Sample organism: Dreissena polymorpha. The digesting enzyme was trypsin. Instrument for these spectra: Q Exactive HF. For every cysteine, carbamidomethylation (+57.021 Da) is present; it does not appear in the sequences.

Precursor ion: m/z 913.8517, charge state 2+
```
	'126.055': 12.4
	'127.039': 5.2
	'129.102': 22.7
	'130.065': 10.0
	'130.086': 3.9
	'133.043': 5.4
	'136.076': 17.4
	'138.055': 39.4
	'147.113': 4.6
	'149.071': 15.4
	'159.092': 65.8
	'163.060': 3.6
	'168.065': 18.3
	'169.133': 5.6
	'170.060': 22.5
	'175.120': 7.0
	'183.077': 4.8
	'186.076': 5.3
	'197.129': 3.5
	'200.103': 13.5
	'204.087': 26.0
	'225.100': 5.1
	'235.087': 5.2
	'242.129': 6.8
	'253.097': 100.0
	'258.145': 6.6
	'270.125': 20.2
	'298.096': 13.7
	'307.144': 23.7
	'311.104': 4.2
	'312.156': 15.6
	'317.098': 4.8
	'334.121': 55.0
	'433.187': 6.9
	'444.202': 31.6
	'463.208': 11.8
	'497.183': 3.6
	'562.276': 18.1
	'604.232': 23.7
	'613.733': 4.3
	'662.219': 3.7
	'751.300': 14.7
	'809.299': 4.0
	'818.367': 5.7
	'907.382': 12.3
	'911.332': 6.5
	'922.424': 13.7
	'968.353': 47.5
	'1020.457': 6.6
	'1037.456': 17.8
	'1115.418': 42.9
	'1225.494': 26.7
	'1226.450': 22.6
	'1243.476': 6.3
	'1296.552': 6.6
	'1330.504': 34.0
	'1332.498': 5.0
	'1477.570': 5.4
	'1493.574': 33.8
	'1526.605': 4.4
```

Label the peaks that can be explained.
129.10 = y1-H2O, 130.09 = y1-NH3, 133.04 = C(cam) immonium, 136.08 = Y immonium, 147.11 = y1, 159.09 = W immonium, 270.13 = b2-CH4SO, 298.10 = int(CH), 307.14 = y2, 311.10 = int(M(+15.99)Y), 334.12 = b2, 433.19 = b3-CH4SO, 444.20 = y3, 497.18 = b3, 604.23 = y4, 613.73 = y9-NH3^2, 751.30 = y5, 911.33 = y6, 968.35 = y7, 1115.42 = y8, 1226.45 = y9-NH3, 1243.48 = y9, 1330.50 = y10, 1493.57 = y11

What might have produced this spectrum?
WM(+15.99)YSQFGCFCHCK
Certainty: 99%
Also possible: none

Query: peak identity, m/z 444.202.
m/z 444.202 corresponds to y3, i.e. the last 3 residues (HCK), charge 1+.

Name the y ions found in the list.
y1, y2, y3, y4, y5, y6, y7, y8, y9, y10 and y11.

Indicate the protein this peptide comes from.
Sushi domain-containing protein (DPMN_104930, A0A9D4HCE4), residues 252 to 264; number of other genes with the same peptide: 3.

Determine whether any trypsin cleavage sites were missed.
No.